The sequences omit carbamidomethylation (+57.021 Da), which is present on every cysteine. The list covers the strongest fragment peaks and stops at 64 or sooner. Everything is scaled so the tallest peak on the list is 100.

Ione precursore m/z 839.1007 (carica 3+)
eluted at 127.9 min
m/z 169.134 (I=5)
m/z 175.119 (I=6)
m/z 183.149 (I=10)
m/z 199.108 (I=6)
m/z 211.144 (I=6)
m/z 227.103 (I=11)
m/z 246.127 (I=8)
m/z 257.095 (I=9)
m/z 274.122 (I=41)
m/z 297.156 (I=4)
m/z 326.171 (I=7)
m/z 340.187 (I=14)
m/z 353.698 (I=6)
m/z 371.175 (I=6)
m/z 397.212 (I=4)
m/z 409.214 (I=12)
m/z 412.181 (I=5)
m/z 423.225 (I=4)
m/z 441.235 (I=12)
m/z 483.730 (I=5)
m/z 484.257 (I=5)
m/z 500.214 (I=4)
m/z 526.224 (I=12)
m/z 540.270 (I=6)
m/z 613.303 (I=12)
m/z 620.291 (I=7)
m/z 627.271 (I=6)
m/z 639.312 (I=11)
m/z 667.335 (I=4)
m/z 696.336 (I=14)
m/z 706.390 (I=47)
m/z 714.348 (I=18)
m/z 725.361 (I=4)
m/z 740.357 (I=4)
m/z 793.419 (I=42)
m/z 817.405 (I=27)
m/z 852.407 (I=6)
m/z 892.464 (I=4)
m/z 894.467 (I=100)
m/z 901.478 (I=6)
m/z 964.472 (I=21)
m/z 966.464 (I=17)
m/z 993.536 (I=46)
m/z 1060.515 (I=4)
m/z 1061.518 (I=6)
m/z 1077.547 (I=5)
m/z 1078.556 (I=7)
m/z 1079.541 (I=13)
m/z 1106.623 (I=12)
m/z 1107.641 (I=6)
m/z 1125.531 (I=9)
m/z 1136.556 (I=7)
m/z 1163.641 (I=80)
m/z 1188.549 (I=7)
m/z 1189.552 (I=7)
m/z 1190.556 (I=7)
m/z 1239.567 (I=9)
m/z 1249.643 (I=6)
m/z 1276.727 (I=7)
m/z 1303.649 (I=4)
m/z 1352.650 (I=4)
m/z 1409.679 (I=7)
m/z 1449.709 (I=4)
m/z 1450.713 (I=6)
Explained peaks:
175.119,y1
183.149,int PI-CO
199.108,int TP
211.144,int PI
227.103,int PE
246.127,a2
274.122,b2
340.187,int PIE
353.698,y6^2
371.175,b3
397.212,y7^2
409.214,y3
412.181,int PEGQ
441.235,int PIET
484.257,b4
500.214,int CPIE
526.224,int PEGQN
613.303,b5
639.312,int PEGQNI
696.336,b6-H2O
706.390,y6
714.348,b6
793.419,y7
892.464,y17-H2O^2
894.467,y8
901.478,y17^2
993.536,y9
1106.623,y10
1125.531,b10
1163.641,y11
1239.567,b11
1276.727,y12
1352.650,b12
1409.679,b13
Proposed peptide: ICPIETPEGQNIGLVTSPTVYAR
Estimated probability: 99%
Mods: only the fixed ones; Share of listed intensity explained: 72%; Cleavages seen: 15 of 22; Protein match: DNA-directed RNA polymerase subunit beta (rpoB, O67762); Residues: 640-662; Observed mass: 2514.280 Da

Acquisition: The material is from Aquifex aeolicus. Recorded for this sample: strain: VF5; material: cells; medium: SME mineral medium with H2/CO2 and thiosulfate; time: late exponential phase; extract: soluble fraction. Peptides were produced with trypsin as the protease. Precursors were fragmented using HCD; instrument: Q Exactive.